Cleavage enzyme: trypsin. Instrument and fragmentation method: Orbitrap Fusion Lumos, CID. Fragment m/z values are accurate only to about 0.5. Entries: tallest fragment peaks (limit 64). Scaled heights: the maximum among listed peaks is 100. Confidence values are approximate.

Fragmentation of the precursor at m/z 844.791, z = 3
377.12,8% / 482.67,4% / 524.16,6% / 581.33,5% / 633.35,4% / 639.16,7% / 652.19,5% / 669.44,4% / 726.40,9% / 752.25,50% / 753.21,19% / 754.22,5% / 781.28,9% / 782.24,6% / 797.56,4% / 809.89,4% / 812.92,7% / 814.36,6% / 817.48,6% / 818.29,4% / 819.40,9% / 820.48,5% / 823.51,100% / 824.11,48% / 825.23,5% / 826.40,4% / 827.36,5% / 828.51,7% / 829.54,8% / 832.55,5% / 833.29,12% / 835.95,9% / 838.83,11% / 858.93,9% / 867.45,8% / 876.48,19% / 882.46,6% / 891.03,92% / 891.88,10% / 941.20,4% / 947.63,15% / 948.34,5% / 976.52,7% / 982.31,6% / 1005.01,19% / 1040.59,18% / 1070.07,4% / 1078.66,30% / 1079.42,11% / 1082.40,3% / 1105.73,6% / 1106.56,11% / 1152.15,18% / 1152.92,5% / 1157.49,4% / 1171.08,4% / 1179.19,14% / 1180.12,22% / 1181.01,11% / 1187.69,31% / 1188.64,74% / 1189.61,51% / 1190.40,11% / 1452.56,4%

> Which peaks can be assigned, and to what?
y4 (639.16), y5 +I (752.25), y8^2 +LK[+229.1629]D (669.44), y9^2 +N (726.40), y11^2 +SV (819.40), y12^2 +N (876.48), y13^2 +E (941.20), y14^2 +A (976.52), y15^2 +G (1005.01), y16^2 +F (1078.66), b2 +[+229.1629]-FF (524.16), b3 +G (581.33), b4 +A (652.19), b5 +E (781.28), b7 +NS (982.31), b11^2 (833.29), b12^2 +D (891.03), b13^2 +I (947.63), b14^2 +W (1040.59), b15^2 +M (1106.56), precursor-H2O^3 (838.83), y5 M+1 (753.21), b5 M+1 (782.24)

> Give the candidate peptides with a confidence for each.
{"[+229.1629]-FFGAENSVNLK[+229.1629]DIWMFR": "very strong, 99%"}

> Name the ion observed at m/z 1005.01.
m/z 1005.01 is y15^2: the last 15 residues (GAENSVNLKDIWMFR), charge 2+.

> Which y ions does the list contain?
y4, y5, y8, y9, y11, y12, y13, y14, y15 and y16.

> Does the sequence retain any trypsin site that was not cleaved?
The count is 1, after K11.

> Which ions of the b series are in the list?
b2, b3, b4, b5, b7, b11, b12, b13, b14 and b15.